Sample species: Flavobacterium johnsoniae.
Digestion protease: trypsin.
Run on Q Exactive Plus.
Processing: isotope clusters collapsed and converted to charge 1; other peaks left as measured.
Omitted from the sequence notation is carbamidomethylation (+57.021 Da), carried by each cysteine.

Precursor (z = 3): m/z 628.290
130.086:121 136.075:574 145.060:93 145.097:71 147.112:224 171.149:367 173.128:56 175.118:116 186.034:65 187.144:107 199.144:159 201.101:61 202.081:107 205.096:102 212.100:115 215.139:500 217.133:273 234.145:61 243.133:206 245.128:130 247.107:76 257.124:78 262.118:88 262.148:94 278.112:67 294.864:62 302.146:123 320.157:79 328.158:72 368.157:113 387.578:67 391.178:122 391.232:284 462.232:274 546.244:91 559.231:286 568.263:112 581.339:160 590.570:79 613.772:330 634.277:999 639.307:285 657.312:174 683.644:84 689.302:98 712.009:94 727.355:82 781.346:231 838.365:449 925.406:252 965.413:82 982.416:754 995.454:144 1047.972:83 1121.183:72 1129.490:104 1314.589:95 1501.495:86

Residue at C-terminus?
K, lysine.

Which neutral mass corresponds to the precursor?
With 1.00728 as the proton mass, (m/z − 1.00728) × 3 = 1881.848 Da.

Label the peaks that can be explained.
y1 147.112, y2 234.145, y4 462.232, y6 634.277, y7 781.346, y7^2 391.178, y8 838.365, y9 925.406, y10 982.416, y11 1129.490, y12^2 613.772, b2 243.133, b8 657.312, y1-17 130.086, y10-17 965.413, b8-18 639.307, a2 215.139, internal-GS 145.060, internal-NS 202.081, internal-FG 205.096, internal-PF-28 217.133, internal-PF 245.128, internal-GGAA 257.124, internal-GFG 262.118

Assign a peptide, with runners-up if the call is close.
LEGGAAASPFGSGFGDNNSK
Confidence: firm
Runners-up: none

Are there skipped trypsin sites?
No missed cleavages.

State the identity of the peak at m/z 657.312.
The ion b8 accounts for m/z 657.312: the first 8 residues (LEGGAAAS), charge 1+.